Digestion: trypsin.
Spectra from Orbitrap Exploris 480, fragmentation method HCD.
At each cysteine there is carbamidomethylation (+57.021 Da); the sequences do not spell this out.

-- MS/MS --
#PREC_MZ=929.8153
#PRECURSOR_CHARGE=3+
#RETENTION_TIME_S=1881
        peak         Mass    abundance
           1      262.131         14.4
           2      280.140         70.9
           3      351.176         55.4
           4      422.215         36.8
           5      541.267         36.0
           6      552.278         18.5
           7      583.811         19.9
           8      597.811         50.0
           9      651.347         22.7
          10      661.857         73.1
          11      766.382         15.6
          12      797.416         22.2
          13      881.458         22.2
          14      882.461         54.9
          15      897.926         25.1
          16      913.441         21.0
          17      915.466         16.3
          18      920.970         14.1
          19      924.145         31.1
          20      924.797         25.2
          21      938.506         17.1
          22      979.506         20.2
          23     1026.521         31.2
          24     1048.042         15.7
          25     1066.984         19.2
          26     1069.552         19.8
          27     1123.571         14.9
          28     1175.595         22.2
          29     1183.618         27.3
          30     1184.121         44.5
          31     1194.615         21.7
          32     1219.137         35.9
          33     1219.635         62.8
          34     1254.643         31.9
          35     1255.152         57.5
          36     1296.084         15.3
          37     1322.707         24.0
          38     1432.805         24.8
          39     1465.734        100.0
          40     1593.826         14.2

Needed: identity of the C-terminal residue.
K, that is, lysine.

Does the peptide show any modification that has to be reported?
Nope.

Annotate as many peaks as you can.
552.278 is y5, 651.347 is y6 +V, 766.382 is y7 +D, 913.441 is y8 +F, 1026.521 is y9 +L, 1465.734 is y13, 1593.826 is y14 +K, 797.416 is y14^2+, 979.506 is y17^2+ +HNI, 1048.042 is y18^2+ +H, 1183.618 is y21^2+ +GLT, 1219.137 is y22^2+ +A, 1254.643 is y23^2+ +A, 882.461 is y24^3+ +H, 280.140 is b3 +AAH, 351.176 is b4 +A, 422.215 is b5 +A, 541.267 is b11^2+, 1194.615 is b12 +I, 597.811 is b12^2+, 1322.707 is b13 +K, 661.857 is b13^2+, 881.458 is b17^2+, 262.131 is b3-H2O, 1219.635 is b23-H2O^2+, 924.145 is precursor-NH3^3+, 1184.121 is y21^2+ 13C, 1255.152 is y23^2+ 13C

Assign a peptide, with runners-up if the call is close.
1. AAHAAGLTHHNIKPENVLFDVYGNAK (99%)